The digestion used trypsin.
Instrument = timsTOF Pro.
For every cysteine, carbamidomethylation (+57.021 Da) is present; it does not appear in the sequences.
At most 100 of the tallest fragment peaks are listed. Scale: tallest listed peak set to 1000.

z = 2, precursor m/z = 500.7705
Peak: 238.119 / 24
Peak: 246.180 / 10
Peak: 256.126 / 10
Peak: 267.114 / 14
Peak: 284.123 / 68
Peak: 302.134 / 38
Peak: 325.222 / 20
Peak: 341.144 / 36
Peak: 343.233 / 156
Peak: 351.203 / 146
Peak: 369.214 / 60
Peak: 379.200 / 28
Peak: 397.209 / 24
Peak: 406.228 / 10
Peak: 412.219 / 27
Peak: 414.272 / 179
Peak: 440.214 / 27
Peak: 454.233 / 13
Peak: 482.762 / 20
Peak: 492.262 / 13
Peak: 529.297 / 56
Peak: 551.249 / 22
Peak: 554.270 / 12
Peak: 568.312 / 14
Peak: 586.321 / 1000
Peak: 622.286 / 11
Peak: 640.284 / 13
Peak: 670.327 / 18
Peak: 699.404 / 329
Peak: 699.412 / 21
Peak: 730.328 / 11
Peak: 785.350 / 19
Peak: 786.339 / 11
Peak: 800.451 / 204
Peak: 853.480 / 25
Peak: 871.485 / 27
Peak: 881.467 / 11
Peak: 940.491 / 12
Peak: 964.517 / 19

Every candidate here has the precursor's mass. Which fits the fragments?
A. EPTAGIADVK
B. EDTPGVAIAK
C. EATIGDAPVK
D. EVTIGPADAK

Select C (EATIGDAPVK).

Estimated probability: 0.99
Identified fragments: 246.180 y2+, 284.123 b3-H2O+, 302.134 b3+, 325.222 y3-H2O+, 341.144 int(GDAP), 343.233 y3+, 397.209 b4-H2O+, 414.272 y4+, 454.233 b5-H2O+, 529.297 y5+, 568.312 y6-H2O+, 586.321 y6+, 699.404 y7+, 800.451 y8+, 853.480 y9-H2O+, 871.485 y9+